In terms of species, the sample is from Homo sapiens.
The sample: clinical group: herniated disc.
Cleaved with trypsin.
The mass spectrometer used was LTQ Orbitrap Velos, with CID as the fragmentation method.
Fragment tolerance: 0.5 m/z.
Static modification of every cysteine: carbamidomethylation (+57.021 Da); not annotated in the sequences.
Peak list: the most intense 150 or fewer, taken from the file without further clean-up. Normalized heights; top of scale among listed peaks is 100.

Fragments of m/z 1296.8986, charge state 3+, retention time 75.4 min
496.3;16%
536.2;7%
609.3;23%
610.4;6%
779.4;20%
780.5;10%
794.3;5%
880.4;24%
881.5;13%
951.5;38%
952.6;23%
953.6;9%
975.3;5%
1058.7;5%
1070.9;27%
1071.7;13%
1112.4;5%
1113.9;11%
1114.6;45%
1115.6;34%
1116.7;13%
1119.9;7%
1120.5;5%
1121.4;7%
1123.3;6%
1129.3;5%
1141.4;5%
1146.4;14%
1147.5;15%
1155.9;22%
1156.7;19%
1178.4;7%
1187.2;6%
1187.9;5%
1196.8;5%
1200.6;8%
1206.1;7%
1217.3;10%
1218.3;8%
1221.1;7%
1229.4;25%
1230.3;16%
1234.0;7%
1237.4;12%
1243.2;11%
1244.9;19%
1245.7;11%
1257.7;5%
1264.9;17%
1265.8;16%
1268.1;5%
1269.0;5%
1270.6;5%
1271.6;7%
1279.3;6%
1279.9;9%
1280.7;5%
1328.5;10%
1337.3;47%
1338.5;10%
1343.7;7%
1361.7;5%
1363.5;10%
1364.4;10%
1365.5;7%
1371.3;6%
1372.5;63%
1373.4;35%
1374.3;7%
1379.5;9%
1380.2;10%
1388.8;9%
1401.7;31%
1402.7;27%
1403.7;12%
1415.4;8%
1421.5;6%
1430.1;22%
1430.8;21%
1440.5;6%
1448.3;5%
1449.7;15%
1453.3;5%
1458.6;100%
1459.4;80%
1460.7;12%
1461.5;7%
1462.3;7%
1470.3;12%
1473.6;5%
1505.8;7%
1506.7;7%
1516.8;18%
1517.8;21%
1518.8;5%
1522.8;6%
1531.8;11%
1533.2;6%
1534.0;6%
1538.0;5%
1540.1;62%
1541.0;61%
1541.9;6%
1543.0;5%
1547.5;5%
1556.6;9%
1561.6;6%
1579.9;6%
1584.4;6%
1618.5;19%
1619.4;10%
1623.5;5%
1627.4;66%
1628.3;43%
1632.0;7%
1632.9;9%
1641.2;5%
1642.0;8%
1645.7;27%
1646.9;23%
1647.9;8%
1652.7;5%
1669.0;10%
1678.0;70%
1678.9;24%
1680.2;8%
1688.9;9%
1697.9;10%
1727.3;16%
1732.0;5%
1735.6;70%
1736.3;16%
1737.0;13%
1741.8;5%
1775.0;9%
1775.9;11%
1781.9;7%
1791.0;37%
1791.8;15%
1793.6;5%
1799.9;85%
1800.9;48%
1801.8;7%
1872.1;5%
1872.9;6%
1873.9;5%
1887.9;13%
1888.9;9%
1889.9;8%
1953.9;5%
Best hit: YQE(me)DTCYGDAGSAFAVHDLEEDTWYATGILSFDK - low or YQED(me)TCYGDAGSAFAVHDLEEDTWYATGILSFDK - very low
From protein: Haptoglobin (HP, P00738)
Position in protein: 346-379
Measured neutral mass: 3887.674 Da
Fragment assignments (first sequence): 496.3 (y4), 609.3 (y5), 610.4 (y5 M+1), 779.4 (y7), 780.5 (y7 M+1), 794.3 (b6-NH3), 880.4 (y8), 881.5 (y8 M+1), 951.5 (y9), 952.6 (y9 M+1), 1070.9 (y18^2), 1114.6 (y10), 1115.6 (y10 M+1), 1146.4 (b9), 1155.9 (y20^2), 1187.2 (b21^2), 1217.3 (b10), 1218.3 (b10 M+1), 1229.4 (y21^2), 1264.9 (y22^2), 1372.5 (y25^2), 1401.7 (y12), 1402.7 (y12 M+1), 1430.1 (y26^2), 1458.6 (y27^2), 1460.7 (b25-H2O^2), 1516.8 (y13), 1517.8 (y13 M+1), 1540.1 (y28^2), 1561.6 (b14-H2O), 1584.4 (b28^2), 1645.7 (y14), 1646.9 (y14 M+1), 1887.9 (y16), 1888.9 (y16 M+1)